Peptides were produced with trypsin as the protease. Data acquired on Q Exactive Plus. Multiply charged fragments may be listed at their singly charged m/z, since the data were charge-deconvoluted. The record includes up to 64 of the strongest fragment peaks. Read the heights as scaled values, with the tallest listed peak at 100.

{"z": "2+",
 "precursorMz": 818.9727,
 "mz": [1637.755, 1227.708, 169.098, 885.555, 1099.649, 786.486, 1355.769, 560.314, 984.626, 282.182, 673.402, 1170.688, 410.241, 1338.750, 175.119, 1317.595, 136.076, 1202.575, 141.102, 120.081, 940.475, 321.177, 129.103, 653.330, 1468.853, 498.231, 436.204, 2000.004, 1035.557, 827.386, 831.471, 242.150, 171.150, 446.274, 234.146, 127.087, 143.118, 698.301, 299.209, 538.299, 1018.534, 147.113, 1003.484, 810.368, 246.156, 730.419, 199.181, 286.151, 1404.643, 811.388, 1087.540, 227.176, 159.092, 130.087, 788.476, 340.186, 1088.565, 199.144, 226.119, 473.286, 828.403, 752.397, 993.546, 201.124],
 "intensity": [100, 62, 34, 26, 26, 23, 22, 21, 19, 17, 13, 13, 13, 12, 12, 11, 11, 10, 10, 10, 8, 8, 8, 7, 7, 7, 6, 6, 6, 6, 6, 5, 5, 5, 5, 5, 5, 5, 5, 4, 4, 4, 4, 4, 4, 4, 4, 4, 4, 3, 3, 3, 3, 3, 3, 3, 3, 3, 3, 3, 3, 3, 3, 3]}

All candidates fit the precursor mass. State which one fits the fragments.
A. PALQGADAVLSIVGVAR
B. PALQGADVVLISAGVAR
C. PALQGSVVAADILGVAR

Best fit: B

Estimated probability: 99%
Labelled peaks: a2+ = 141.102, b2+ = 169.098, internal VV-CO = 171.150, y1+ = 175.119, internal VV = 199.144, internal LI-CO = 199.181, internal IS = 201.124, internal LI = 227.176, internal LQ = 242.150, y2+ = 246.156, b3+ = 282.182, b4+ = 410.241, y5+ = 473.286, b6+ = 538.299, y6+ = 560.314, b7+ = 653.330, y7+ = 673.402, b8+ = 752.397, y8+ = 786.486, y9+ = 885.555, y10+ = 984.626, y11+ = 1099.649, y12+ = 1170.688, y13+ = 1227.708, y14-NH3+ = 1338.750, y14+ = 1355.769, y15+ = 1468.853